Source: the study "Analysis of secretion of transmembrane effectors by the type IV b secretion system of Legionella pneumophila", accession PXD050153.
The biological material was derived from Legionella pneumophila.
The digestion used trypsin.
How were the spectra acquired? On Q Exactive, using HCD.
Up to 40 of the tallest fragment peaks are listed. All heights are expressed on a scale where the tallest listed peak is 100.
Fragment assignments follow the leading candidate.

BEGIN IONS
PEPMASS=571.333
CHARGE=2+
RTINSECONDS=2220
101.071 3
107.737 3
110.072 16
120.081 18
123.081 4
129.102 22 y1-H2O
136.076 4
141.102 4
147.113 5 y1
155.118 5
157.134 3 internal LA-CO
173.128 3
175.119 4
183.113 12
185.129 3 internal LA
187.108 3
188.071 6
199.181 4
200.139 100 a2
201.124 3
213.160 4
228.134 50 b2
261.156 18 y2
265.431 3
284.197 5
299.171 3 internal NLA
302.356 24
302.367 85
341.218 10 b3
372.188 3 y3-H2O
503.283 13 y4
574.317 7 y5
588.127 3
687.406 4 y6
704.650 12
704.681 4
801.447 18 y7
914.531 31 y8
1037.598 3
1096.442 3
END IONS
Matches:
#1 NILNLALENK, probability 0.99
Modifications: none
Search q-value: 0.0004
Measured neutral mass: 1140.651 Da